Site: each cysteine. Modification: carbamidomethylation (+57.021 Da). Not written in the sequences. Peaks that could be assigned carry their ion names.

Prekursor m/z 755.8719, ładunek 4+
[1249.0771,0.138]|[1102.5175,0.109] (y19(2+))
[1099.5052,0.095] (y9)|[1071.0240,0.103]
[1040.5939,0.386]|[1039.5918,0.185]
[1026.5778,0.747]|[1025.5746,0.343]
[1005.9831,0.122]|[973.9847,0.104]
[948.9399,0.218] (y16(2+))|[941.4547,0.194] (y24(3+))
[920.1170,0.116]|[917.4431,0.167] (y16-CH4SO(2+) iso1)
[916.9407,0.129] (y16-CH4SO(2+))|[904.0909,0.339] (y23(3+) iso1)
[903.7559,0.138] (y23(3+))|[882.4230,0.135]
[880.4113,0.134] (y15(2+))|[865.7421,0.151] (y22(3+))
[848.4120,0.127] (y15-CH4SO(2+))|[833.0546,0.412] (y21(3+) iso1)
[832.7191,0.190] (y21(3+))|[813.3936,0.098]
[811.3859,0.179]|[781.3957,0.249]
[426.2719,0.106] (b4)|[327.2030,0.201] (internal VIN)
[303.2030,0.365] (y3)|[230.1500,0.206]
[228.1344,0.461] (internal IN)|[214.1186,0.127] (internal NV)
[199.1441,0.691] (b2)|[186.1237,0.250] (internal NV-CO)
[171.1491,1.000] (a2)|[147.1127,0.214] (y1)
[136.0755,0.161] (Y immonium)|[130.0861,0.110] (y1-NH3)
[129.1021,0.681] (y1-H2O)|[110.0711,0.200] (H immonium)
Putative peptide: VVINVYEGHLHGYGVFHENKM[Oxidation]YDGVK, 0.90
Formula: C138H202N36O39S | Mass error: -2.2 ppm | Bonds covered: 10 of 25 | Neutral mass: 3019.458 Da

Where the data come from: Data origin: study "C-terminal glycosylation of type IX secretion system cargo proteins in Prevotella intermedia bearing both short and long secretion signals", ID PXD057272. Sample: Prevotella intermedia ATCC 25611 = DSM 20706. The sample: strain: ATCC 25611; medium: brain-heart infusion and tryptic soy broth with hemin, vitamin K and cysteine; time: 24 h growth. The digestion used trypsin. Spectra were acquired on Orbitrap Fusion Lumos.